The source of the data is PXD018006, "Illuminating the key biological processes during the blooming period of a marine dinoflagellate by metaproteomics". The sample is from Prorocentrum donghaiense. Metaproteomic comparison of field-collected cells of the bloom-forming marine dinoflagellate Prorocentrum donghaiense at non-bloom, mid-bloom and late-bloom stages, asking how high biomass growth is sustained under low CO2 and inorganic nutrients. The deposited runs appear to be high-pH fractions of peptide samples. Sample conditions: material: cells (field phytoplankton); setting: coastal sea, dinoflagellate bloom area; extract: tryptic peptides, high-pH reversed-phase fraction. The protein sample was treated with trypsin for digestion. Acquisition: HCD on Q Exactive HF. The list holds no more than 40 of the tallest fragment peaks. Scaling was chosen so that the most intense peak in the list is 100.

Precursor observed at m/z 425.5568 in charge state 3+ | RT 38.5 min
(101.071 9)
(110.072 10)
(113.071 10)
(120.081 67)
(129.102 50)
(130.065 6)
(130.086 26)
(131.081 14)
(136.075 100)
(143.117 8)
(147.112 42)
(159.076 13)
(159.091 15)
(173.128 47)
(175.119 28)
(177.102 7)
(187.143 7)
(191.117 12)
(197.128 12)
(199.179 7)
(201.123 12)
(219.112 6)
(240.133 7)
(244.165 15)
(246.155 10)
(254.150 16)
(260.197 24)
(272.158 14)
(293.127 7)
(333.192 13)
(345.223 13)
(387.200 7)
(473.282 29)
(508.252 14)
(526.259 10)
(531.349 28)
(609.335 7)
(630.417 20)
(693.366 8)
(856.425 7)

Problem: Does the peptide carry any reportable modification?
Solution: Negative.

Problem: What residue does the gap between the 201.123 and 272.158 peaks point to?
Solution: Here the gap is 71.035, a match for alanine (A) with its residue mass of 71.037.

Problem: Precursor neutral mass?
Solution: In daltons, 1273.649, from (m/z − 1.00728) × 3.

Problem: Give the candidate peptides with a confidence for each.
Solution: SIAFYGYGAVAR (very high)

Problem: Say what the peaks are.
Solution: 120.081 (immonium F) | 136.075 (immonium Y) | 173.128 (a2) | 175.119 (y1) | 191.117 (internal AF-CO) | 201.123 (b2) | 219.112 (internal AF) | 244.165 (a3) | 246.155 (y2) | 254.150 (b3-H2O) | 272.158 (b3) | 345.223 (y3) | 473.282 (y5) | 693.366 (y7) | 856.425 (y8)